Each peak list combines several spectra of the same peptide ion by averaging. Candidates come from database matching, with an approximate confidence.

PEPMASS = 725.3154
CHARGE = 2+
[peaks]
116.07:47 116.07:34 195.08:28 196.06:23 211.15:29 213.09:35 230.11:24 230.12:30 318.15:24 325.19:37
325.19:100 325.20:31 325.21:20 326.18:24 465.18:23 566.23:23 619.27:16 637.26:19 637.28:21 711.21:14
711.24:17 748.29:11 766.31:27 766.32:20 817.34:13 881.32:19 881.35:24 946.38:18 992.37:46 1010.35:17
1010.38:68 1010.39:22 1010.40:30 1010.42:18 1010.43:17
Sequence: AVM[Oxidation]M[Oxidation]TAEDEPLNP
Confidence in the match: 99%
Runners-up: none found
Elemental formula: C59H96N14O24S2 | Calculated monoisotopic mass: 1448.6163 Da | Intensity explained: 53% | Bonds covered: 9 of 12
What each peak is: 1010.38 (b9) | 116.07 (y1) | 992.37 (b9-H2O) | 325.19 (y3-H2O) | 213.09 (y2-NH3) | 211.15 (int. PL) | 766.31 (b7) | 881.35 (b8) | 326.18 (y3-NH3) | 230.11 (y2) | 318.15 (b3) | 465.18 (b4) | 566.23 (b5) | 637.26 (b6) | 946.38 (b9-CH4SO) | 619.27 (b6-H2O) | 817.34 (b8-CH4SO) | 748.29 (b7-H2O)

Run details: The sample was sourced from Zea mays. How were the ions fragmented? By CID.